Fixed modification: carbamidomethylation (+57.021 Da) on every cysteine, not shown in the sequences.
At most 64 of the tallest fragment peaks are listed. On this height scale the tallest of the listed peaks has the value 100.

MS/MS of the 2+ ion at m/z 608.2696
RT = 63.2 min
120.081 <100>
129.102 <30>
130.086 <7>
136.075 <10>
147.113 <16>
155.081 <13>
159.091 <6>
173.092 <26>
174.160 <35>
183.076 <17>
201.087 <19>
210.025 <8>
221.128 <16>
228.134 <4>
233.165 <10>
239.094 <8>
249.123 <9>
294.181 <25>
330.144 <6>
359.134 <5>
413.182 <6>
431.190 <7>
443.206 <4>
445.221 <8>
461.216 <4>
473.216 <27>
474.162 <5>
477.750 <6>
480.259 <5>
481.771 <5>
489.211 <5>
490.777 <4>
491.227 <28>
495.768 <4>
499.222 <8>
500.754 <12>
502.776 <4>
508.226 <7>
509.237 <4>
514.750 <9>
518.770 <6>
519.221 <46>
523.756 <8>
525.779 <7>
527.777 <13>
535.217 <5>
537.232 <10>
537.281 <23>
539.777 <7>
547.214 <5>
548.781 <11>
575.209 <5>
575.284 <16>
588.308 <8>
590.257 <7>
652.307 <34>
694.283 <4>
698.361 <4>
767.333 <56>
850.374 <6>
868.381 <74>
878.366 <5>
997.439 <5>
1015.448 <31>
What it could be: {"EAFTDDGWFK": 0.99}
Calculated monoisotopic mass: 1214.5244 Da | Precursor mass error: +0.2 ppm | Matched intensity: 58% | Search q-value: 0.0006 | From protein: Long-chain fatty acid-CoA ligase (FAA4, A0A1D8PU56) | Neutral mass: 1214.525 Da
Ions assigned: 147.113 y1; 294.181 y2; 480.259 y3; 537.281 y4; 652.307 y5; 767.333 y6; 868.381 y7; 1015.448 y8; 508.226 y8(2+); 201.087 b2; 129.102 y1-H2O; 130.086 y1-NH3; 850.374 y7-H2O; 997.439 y8-H2O; 499.222 y8-H2O(2+); 183.076 b2-H2O; 330.144 b3-H2O; 431.190 b4-H2O; 173.092 a2; 221.128 internal-FT-CO; 249.123 internal-FT; 359.134 internal-DGW; 474.162 internal-DDGW; 120.081 immonium F; 159.091 immonium W

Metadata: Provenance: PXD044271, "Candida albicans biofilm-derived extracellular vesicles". The sample was obtained from Candida albicans. Experimental condition: strain: SC5314; material: biofilm-derived extracellular vesicles; medium: RPMI 1640 with HEPES; time: 48 h biofilm growth. The peptides come from proteins digested with trypsin. Instrument for these spectra: Q Exactive HF.